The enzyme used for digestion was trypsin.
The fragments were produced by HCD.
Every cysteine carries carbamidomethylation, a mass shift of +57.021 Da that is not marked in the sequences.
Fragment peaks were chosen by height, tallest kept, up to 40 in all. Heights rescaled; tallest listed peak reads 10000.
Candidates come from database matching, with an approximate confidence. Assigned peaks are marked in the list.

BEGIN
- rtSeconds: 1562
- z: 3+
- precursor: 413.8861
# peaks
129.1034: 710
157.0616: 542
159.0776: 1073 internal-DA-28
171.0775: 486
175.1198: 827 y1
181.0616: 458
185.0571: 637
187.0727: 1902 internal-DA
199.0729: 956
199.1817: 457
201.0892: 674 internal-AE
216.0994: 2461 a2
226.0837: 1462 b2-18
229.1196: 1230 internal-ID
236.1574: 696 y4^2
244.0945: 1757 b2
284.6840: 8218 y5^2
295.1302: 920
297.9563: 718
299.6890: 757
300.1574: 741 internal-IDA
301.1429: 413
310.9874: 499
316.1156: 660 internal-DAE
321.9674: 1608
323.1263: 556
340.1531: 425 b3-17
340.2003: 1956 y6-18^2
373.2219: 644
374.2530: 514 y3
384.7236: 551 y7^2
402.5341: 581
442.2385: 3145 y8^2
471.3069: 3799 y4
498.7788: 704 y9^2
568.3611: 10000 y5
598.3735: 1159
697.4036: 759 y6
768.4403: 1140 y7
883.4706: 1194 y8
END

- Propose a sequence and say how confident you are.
  NEIDAEPPAKR - 0.99

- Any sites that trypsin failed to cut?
  n = 1; after K10.

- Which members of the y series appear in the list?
  y1, y3, y4, y5, y6, y7, y8 and y9.

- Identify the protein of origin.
  Ribosome biogenesis protein BRX1 homolog (BRIX1, Q8TDN6), residues 22 to 32.

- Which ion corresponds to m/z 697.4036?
  You are looking at y6 at m/z 697.4036, which corresponds to the last 6 residues (EPPAKR), charge 1+.